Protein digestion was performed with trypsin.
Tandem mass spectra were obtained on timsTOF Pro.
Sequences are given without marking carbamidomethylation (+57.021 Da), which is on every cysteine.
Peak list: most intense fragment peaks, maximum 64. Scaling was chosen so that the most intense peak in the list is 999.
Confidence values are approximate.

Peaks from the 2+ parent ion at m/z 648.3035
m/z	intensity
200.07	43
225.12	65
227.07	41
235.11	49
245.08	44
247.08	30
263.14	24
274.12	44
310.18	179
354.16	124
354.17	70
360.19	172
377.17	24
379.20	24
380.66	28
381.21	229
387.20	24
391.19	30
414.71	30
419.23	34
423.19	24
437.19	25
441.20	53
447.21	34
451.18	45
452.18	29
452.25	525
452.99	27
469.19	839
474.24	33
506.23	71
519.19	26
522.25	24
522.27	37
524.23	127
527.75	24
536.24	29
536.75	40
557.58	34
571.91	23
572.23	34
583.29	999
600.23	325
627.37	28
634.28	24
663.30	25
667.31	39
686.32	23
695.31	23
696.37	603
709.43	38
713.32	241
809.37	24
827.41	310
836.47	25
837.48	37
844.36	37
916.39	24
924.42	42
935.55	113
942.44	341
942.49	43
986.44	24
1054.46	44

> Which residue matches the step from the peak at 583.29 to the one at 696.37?
Measured gap 113.08 versus residue mass 113.08: a match to leucine or isoleucine (L/I).

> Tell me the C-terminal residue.
Lysine, i.e. K.

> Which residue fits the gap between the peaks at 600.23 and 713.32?
A residue mass of 113.08, that of leucine or isoleucine (L/I), matches the observed gap of 113.09.

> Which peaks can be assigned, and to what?
310.18 y2 +YK | 381.21 y3 +A | 452.25 y4 +A | 583.29 y5 +M | 696.37 y6 +L | 827.41 y7 +M | 942.44 y8 +D | 536.24 y9 2+ +E | 225.12 b2 +(pyro)-QI | 354.16 b3 +E | 469.19 b4 +D | 600.23 b5 +M | 713.32 b6 +L | 844.36 b7 +M | 924.42 y8-H2O | 1054.46 y9-NH3 | 451.18 b4-H2O | 695.31 b6-H2O | 441.20 a4 | 235.11 int AY | 247.08 int DM | 274.12 int MAA | 387.20 int LMAA

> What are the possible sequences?
  (pyro)-QIEDMLMAAYK, near certain, 99%

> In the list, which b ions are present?
b2, b3, b4, b5, b6 and b7.

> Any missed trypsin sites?
Zero missed sites.